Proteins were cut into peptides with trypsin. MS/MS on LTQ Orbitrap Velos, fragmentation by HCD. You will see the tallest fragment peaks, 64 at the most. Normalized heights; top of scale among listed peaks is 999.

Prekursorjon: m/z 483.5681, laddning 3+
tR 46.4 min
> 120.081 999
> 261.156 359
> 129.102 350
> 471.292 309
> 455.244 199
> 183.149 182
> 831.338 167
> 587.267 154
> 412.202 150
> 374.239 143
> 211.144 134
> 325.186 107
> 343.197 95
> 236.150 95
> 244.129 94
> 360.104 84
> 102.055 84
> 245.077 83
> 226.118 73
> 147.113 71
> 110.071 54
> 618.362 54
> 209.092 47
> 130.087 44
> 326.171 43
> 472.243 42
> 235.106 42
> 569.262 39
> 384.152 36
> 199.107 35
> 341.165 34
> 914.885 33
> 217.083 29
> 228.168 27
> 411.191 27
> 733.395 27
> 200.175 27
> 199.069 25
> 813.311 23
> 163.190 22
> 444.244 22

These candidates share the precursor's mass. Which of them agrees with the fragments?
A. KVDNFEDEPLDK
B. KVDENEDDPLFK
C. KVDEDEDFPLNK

KVDEDEDFPLNK, option C.

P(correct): 0.99
Identified fragments: y1 (147.11) | y2 (261.16) | y3 (374.24) | y4 (471.29) | y4²⁺ (236.15) | y5 (618.36) | b2 (228.17) | b3 (343.20) | b4 (472.24) | b5 (587.27) | b7 (831.34) | y1-H2O (129.10) | y1-NH3 (130.09) | y2-NH3 (244.13) | b2-NH3 (211.14) | b3-H2O (325.19) | b3-NH3 (326.17) | b5-H2O (569.26) | a2 (200.18) | a4 (444.24) | DE-CO internal (217.08) | DE internal (245.08) | DED internal (360.10) | imm(E) (102.06) | imm(F) (120.08)